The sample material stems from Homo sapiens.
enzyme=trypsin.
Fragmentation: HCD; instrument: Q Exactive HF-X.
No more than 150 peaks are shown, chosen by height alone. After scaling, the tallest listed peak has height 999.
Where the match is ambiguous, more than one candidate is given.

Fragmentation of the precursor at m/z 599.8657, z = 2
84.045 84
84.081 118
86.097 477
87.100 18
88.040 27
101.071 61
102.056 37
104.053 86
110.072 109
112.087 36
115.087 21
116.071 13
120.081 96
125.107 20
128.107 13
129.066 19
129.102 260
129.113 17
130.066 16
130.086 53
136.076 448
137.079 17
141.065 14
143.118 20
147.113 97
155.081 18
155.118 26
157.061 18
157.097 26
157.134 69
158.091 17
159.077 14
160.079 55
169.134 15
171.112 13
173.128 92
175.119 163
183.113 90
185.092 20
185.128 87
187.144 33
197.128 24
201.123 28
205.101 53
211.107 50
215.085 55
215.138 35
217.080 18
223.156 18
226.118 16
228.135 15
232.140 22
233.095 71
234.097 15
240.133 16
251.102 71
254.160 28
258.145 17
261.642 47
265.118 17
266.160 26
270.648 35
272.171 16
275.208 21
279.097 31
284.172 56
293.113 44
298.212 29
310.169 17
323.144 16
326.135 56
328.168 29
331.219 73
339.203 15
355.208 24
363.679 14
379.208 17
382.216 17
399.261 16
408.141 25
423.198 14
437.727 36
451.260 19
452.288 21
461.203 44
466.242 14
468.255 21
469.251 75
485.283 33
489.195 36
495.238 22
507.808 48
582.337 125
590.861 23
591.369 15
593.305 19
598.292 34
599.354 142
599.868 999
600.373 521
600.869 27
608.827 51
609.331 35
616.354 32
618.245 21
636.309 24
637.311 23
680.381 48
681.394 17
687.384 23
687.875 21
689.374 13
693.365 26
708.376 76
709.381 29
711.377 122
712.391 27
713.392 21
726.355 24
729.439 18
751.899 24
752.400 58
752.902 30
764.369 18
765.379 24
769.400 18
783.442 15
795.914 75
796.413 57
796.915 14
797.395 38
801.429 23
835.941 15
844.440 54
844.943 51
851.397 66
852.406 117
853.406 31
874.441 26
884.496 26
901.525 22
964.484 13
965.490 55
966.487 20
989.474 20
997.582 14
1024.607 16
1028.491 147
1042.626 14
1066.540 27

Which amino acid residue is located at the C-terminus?
That is arginine (R).

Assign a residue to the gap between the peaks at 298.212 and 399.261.
The gap comes to 101.049. The residue that fits is threonine (T), residue mass 101.048.

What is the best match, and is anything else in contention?
  AIITALGVERR (prob. 99%)

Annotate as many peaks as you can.
84.045 immonium E-H2O; 86.097 immonium L/I; 87.100 immonium L/I+i; 102.056 immonium E; 112.087 immonium R-NH3; 129.113 immonium R; 157.134 a2; 158.091 y1-NH3; 175.119 y1; 185.128 b2; 298.212 b3; 331.219 y2; 399.261 b4; 451.260 y8²⁺; 452.288 b5-H2O; 507.808 y9²⁺; 590.861 precursor-H2O²⁺; 599.868 precursor²⁺; 600.373 precursor²⁺+i; 600.869 precursor²⁺+2i; 616.354 y5; 729.439 y6; 783.442 y7-NH3; 884.496 y8-NH3; 901.525 y8; 997.582 y9-NH3; 1024.607 b10

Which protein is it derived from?
Stalled ribosome sensor GCN1 (GCN1, Q92616), residues 1872 to 1882.

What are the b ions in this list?
b2, b3, b4 and b10.

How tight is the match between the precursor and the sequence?
theoretical_mz=599.8670; error=-2.1 ppm.

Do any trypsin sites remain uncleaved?
After R10; 1 in total.